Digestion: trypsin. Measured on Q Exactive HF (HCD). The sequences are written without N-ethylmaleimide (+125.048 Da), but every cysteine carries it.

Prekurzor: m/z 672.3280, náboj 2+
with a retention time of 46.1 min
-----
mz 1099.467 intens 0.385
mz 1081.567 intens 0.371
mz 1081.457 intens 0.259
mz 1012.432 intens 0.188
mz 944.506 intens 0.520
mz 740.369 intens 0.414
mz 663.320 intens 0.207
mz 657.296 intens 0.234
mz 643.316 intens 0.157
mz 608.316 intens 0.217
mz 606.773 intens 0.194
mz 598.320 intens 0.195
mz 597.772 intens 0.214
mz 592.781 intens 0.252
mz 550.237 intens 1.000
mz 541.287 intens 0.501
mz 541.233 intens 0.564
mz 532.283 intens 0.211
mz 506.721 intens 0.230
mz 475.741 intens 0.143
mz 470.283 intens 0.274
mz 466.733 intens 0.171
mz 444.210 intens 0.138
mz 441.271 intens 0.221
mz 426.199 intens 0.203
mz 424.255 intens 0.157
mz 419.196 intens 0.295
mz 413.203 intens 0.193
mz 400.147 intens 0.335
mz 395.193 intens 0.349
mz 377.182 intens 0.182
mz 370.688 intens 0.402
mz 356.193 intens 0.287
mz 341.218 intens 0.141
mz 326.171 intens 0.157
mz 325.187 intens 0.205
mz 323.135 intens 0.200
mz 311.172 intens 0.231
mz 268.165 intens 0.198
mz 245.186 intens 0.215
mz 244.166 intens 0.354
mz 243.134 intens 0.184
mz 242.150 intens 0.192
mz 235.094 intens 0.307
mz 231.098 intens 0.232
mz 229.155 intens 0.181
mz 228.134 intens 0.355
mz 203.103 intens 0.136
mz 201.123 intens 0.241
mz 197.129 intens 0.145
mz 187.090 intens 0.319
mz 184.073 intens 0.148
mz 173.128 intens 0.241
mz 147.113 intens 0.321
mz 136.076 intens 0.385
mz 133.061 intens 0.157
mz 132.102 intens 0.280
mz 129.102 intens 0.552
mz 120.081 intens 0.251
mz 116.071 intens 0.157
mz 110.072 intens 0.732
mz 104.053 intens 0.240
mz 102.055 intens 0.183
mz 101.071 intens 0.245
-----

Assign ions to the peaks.
102.055 (immonium E); 104.053 (immonium M); 110.072 (immonium H); 132.102 (y_1); 173.128 (int SL-CO); 201.123 (int SL); 235.094 (a_2); 245.186 (y_2); 400.147 (b_3); 506.721 (b_8^2+); 532.283 (y_9-H2O^2+); 541.233 (b_9-H2O^2+); 541.287 (y_9^2+); 550.237 (b_9^2+); 597.772 (b_10-H2O^2+); 606.773 (b_10^2+); 657.296 (b_5); 663.320 (precursor-H2O^2+); 944.506 (y_8); 1012.432 (b_8); 1081.457 (b_9-H2O); 1081.567 (y_9); 1099.467 (b_9)

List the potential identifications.
MMHTRPEESLL
Confidence: 0.99